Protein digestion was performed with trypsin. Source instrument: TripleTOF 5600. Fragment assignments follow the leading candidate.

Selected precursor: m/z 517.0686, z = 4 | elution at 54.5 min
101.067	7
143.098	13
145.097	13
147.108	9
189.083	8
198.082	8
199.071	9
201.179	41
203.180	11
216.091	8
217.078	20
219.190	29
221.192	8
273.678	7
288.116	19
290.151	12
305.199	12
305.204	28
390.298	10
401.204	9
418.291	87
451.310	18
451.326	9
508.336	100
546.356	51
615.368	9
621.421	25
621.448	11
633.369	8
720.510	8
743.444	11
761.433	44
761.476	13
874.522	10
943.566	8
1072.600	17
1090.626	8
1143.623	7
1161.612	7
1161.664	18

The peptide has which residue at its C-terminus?
K = lysine.

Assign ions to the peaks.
{"451.326": "y1 +K(+304.21)", "508.336": "y2 +G", "621.421": "y3 +I", "418.291": "b1 +(+304.21)-I", "546.356": "b2 +Q", "761.433": "b4 +SQ", "874.522": "b5 +L", "1090.626": "b7 +SE", "1161.664": "b8 +A", "615.368": "b3-H2O", "743.444": "b4-H2O", "943.566": "b6-H2O", "1072.600": "b7-H2O", "1143.623": "b8-H2O", "390.298": "a1", "288.116": "internal-SEA", "401.204": "internal-LSEA"}

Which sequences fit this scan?
(+304.21)-IQSQLSEALAVIGK(+304.21) (very high, 99%)

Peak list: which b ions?
b1, b2, b4, b5, b7 and b8.